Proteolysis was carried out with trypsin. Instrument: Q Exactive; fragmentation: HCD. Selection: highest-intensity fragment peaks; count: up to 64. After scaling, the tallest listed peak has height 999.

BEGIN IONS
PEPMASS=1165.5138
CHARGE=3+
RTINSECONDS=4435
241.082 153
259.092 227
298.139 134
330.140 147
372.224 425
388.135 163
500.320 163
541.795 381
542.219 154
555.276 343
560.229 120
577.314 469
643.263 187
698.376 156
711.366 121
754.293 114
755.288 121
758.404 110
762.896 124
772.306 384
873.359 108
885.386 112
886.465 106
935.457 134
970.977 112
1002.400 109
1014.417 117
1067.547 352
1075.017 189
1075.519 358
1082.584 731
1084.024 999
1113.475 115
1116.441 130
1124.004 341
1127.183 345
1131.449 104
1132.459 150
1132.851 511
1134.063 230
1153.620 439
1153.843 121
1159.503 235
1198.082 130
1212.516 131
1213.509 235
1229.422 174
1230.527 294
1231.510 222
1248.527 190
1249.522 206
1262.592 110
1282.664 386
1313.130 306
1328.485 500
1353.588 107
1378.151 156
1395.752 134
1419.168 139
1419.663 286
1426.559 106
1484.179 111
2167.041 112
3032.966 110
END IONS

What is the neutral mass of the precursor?
From (m/z − 1.00728) × 3 we get 3493.520 Da.

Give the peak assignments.
mz,ion
241.082,int(EE-H2O)
259.092,int(EE)
298.139,int(PEA)
330.140,b4
372.224,y3
388.135,int(EEE)
500.320,y4
541.795,y9++
542.219,b6-H2O
560.229,b6
577.314,y10++
643.263,b7-H3PO4
698.376,y12++
711.366,int(PVQEEK)
758.404,y6
762.896,y13++
772.306,b8-H3PO4
873.359,b9-H3PO4
886.465,y7
935.457,y16++
970.977,y17++
1002.400,b10-H3PO4
1075.017,y19-H2O++
1075.519,y19-NH3++
1082.584,y9
1084.024,y19++
1131.449,b11-H3PO4
1132.851,p-H3PO4+++
1153.620,y10
1159.503,p-H2O+++
1198.082,y21++
1229.422,b11
1262.592,y22++
1282.664,y11
1313.130,y23++
1328.485,b12
1395.752,y12
1419.168,y25-H3PO4++
1419.663,y25-H3PO4++ isotope
2167.041,y19

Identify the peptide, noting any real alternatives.
TGGNTET(ph)ETEEVPEASEEEIEAPVQEEKPQK (prob. 90%)

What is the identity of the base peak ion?
Peak m/z 1084.024 -> y19++: the last 19 residues (PEASEEEIEAPVQEEKPQK), charge 2+.

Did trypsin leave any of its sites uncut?
There are none.

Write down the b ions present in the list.
b4, b6, b11 and b12.